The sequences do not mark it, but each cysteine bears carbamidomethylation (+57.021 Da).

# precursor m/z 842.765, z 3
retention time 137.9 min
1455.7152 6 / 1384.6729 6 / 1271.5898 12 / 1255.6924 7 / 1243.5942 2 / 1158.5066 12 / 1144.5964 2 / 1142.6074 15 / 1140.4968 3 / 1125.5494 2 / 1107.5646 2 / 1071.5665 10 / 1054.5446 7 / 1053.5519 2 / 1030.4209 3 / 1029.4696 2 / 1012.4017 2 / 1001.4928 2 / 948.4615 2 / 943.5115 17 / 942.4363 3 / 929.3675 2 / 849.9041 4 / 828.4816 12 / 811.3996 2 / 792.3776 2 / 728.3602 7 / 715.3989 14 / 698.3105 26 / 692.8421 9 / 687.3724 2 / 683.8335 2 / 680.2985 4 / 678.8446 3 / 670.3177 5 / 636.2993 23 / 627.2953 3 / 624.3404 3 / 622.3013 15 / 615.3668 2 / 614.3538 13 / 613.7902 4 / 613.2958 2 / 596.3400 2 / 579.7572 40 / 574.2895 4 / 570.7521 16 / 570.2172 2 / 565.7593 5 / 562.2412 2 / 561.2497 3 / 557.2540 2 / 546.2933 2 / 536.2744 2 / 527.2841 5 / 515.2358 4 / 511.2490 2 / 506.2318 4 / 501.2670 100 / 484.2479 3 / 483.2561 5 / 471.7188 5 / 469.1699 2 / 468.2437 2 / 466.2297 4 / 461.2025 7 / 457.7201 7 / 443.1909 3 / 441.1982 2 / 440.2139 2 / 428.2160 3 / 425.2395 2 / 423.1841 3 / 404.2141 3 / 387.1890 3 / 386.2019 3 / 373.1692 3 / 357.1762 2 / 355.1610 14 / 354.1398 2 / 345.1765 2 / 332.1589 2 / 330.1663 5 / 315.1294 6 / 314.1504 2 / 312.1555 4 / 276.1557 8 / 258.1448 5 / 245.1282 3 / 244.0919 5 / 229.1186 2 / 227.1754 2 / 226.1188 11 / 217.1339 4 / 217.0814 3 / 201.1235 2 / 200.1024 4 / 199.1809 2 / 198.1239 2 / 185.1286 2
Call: KTDSEHPFSEILAQDLTLPQEK (near certain, 99%)
Calculated mass: 2525.2649 Da; Share of listed intensity explained: 85%; Source protein: Reticulon-like protein (ret-1, G5EDI2); Location: 3169-3190
Annotation: 276.1557 -> y2; 404.2141 -> y3; 501.2670 -> y4; 614.3538 -> y5; 715.3989 -> y6; 828.4816 -> y7; 943.5115 -> y8; 1071.5665 -> y9; 1142.6074 -> y10; 1255.6924 -> y11; 345.1765 -> b3; 561.2497 -> b5; 698.3105 -> b6; 942.4363 -> b8; 471.7188 -> b8++; 1029.4696 -> b9; 515.2358 -> b9++; 1158.5066 -> b10; 579.7572 -> b10++; 1271.5898 -> b11; 636.2993 -> b11++; 1384.6729 -> b12; 692.8421 -> b12++; 1455.7152 -> b13; 728.3602 -> b13++; 849.9041 -> b15++; 258.1448 -> y2-H2O; 386.2019 -> y3-H2O; 387.1890 -> y3-NH3; 483.2561 -> y4-H2O; 596.3400 -> y5-H2O; 1053.5519 -> y9-H2O; 1054.5446 -> y9-NH3; 527.2841 -> y9-H2O++; 680.2985 -> b6-H2O; 506.2318 -> b9-H2O++; 1140.4968 -> b10-H2O; 570.7521 -> b10-H2O++; 627.2953 -> b11-H2O++; 683.8335 -> b12-H2O++; 948.4615 -> b17-NH3++; 670.3177 -> a6; 1243.5942 -> a11; 185.1286 -> int LA; 198.1239 -> int PQ-CO; 199.1809 -> int IL-CO; 200.1024 -> int AQ; 201.1235 -> int DL-CO; 217.0814 -> int TD; 217.1339 -> int PF-CO; 226.1188 -> int PQ; 227.1754 -> int IL; 229.1186 -> int DL; 244.0919 -> int QD; 245.1282 -> int PF; 312.1555 -> int SEI-H2O; 314.1504 -> int PFS-H2O; 315.1294 -> int AQD; 330.1663 -> int SEI; 332.1589 -> int PFS; 354.1398 -> int SEH; 355.1610 -> int PQE; 357.1762 -> int QDL; 428.2160 -> int LAQD; 461.2025 -> int PFSE; 468.2437 -> int LPQE; 469.1699 -> int DSEH; 574.2895 -> int PFSEI; 687.3724 -> int PFSEIL

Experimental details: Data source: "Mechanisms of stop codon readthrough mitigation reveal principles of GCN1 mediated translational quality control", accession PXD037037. Organisms in this study: Caenorhabditis elegans and Homo sapiens. Protein digestion was performed with trypsin. Instrument: Q Exactive HF; fragmentation: HCD.